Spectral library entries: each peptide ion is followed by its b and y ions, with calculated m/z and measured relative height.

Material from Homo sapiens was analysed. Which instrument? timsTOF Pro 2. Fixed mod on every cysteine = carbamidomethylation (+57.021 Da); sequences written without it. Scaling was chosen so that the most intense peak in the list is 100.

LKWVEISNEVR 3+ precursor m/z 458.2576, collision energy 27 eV
274.187; 23 "y2"
403.230; 76 "y3"
428.266; 48 "b3"
517.273; 10 "y4"
604.305; 100 "y5"
656.377; 26 "b5"
717.389; 21 "y6"
769.461; 37 "b6"
846.432; 10 "y7"

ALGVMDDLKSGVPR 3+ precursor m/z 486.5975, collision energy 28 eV
272.172; 40 "y2"
428.262; 76 "y4"
436.253; 100 "y8^2"
515.294; 11 "y5"
559.287; 75 "y10^2"
587.286; 34 "b6"
637.332; 65 "y12^2"
643.389; 14 "y6"
986.527; 13 "y9"
1117.567; 24 "y10"

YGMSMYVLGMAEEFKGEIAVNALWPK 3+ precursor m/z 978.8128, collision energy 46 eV
244.166; 13 "y2"
352.133; 30 "b3"
570.205; 22 "b5"
901.478; 48 "y16^2"
966.998; 47 "y17^2"
995.509; 92 "y18^2"
1002.442; 13 "b9"
1052.051; 100 "y19^2"
1183.117; 75 "y21^2"
1197.663; 61 "y11"
1248.637; 14 "y22^2"

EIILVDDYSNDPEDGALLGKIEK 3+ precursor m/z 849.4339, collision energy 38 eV
243.134; 56 "b2"
276.155; 54 "y2"
356.218; 51 "b3"
464.795; 15 "y9^2"
469.302; 58 "b4"
568.370; 58 "b5"
574.356; 61 "y5"
635.356; 47 "y12^2"
687.440; 15 "y6"
874.939; 15 "y16^2"
928.583; 78 "y9"
932.452; 14 "y17^2"
989.966; 82 "y18^2"
1039.500; 100 "y19^2"
1043.609; 28 "y10"
1048.520; 46 "b9"
1096.042; 62 "y20^2"
1152.584; 64 "y21^2"
1162.563; 31 "b10"
1172.652; 14 "y11"
1269.705; 49 "y12"
1498.775; 14 "y14"

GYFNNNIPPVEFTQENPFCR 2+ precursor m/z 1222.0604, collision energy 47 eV
335.150; 47 "y2"
579.271; 89 "y4"
693.314; 23 "y5"
710.289; 64 "b6"
823.373; 55 "b7"
920.426; 98 "b8"
950.415; 49 "y7"
1116.547; 53 "b10"
1198.531; 94 "y9"
1327.574; 23 "y10"
1493.706; 55 "b13"
1523.695; 23 "y12"
1620.748; 100 "y13"
1621.765; 49 "b14"

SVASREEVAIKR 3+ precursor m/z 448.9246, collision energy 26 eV
416.298; 13 "y3"
487.335; 10 "y4"
544.315; 16 "y9^2"
579.833; 100 "y10^2"
586.404; 17 "y5"
629.367; 13 "y11^2"
715.446; 11 "y6"
759.363; 4 "b7"
844.489; 8 "y7"
929.469; 4 "b9"

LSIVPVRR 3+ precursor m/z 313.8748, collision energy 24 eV
264.174; 63 "y4^2"
314.207; 100 "b3"
331.220; 36 "y2"
370.250; 41 "y6^2"
413.276; 9 "b4"
430.288; 9 "y3"
510.329; 9 "b5"
527.341; 29 "y4"
609.397; 9 "b6"
626.410; 9 "y5"

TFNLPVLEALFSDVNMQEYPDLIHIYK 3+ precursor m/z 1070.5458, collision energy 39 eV
249.123; 8 "b2"
363.166; 100 "b3"
476.250; 28 "b4"
560.319; 28 "y4"
573.303; 7 "b5"
645.840; 8 "y10^2"
673.403; 51 "y5"
785.456; 37 "b7"
786.487; 8 "y6"
939.459; 34 "y15^2"
982.975; 27 "y16^2"
985.535; 15 "b9"
998.567; 12 "y8"
1056.509; 36 "y17^2"
1113.051; 33 "y18^2"
1213.091; 7 "y20^2"
1245.688; 34 "b11"
1269.633; 10 "y21^2"
1332.720; 7 "b12"
1367.693; 41 "y23^2"
1418.731; 23 "y11"
1424.235; 14 "y24^2"
1481.257; 18 "y25^2"
1663.815; 48 "y13"

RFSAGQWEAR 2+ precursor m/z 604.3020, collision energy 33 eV
246.156; 83 "y2"
375.199; 85 "y3"
462.246; 26 "b4"
519.267; 64 "b5"
647.326; 100 "b6"
746.358; 58 "y6"
817.395; 10 "y7"
833.405; 10 "b7"
962.448; 77 "b8"
1051.496; 24 "y9"